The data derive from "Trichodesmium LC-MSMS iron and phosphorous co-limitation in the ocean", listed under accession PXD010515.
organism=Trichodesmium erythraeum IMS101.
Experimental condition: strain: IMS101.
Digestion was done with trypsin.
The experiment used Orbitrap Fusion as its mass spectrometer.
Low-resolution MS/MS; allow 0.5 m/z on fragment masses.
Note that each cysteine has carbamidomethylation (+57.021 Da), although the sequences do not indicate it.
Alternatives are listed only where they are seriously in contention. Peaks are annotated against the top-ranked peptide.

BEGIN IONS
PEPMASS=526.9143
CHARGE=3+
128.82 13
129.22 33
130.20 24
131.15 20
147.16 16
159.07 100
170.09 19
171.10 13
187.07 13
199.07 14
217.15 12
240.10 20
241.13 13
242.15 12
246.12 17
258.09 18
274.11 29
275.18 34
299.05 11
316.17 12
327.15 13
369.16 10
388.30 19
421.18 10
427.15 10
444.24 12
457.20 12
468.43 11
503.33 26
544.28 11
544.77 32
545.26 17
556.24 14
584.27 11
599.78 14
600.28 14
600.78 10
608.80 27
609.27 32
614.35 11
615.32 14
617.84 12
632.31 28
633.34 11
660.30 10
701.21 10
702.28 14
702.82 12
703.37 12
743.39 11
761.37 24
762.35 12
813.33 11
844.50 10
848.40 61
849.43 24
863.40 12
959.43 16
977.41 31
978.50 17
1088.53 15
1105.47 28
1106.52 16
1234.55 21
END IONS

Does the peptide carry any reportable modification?
The answer is no.

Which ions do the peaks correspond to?
y1 at 147.16; y2 at 275.18; y3 at 388.30; y4 at 503.33; y5 at 632.31; y6 at 761.37; y7 at 848.40; y8 at 977.41; y9 at 1105.47; y10 at 1234.55; y10++ at 617.84; y5-H2O at 614.35; y5-NH3 at 615.32; y6-H2O at 743.39; y8-H2O at 959.43; b3-H2O at 327.15; b5-H2O at 584.27; y9-H2O++ or y9-NH3++ at 544.77; y10-H2O++ or y10-NH3++ at 609.27; y5 13C at 633.34; y6 13C at 762.35; y7 13C at 849.43; y8 13C at 978.50; y9 13C at 1106.52

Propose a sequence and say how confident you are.
ASWEQESEEDIKK [99%]

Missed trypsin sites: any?
1, C-terminal to K12.

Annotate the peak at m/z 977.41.
What appears at m/z 977.41 is y8, namely the last 8 residues (ESEEDIKK), charge 1+.

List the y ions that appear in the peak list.
y1, y2, y3, y4, y5, y6, y7, y8, y9 and y10.

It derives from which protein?
PBS lyase HEAT-like repeat (Tery_0978, Q117G5), residues 303 to 315.